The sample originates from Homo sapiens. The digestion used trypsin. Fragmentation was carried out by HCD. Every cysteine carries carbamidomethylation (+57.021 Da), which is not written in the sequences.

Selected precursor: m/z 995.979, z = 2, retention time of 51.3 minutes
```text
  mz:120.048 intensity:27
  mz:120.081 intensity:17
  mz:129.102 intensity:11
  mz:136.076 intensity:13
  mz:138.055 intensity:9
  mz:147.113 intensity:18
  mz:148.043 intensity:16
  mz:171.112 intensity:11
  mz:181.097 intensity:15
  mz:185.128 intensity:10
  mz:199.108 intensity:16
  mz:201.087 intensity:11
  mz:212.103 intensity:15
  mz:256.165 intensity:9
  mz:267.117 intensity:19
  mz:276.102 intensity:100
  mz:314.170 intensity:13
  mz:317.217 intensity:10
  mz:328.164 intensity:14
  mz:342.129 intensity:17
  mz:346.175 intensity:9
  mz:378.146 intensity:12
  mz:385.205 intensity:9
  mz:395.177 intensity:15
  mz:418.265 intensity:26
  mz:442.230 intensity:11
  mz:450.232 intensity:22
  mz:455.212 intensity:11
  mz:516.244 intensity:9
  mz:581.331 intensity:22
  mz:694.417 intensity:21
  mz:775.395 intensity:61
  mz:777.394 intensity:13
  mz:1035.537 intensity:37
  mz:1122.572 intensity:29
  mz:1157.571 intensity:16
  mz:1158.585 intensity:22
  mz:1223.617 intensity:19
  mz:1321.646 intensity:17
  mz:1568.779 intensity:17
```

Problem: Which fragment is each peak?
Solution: 120.08 -> immonium F | 129.10 -> y(1)-18 | 136.08 -> immonium Y | 147.11 -> y(1) | 171.11 -> internal-GI | 181.10 -> internal-PT-18 | 199.11 -> internal-PT | 212.10 -> b(3)-64 | 276.10 -> b(3) | 317.22 -> y(3) | 328.16 -> internal-FPT-18 | 342.13 -> internal-PED | 346.18 -> internal-FPT | 418.27 -> y(4) | 455.21 -> internal-PEDL | 581.33 -> y(5) | 694.42 -> y(6) | 1035.54 -> y(9) | 1122.57 -> y(10) | 1223.62 -> y(11) | 1568.78 -> y(14)

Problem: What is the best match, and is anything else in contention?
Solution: GAM[Oxidation]FPTFTSPEDLYTGIK (firm)

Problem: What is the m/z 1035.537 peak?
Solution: What appears at m/z 1035.537 is y(9), namely the last 9 residues (PEDLYTGIK), charge 1+.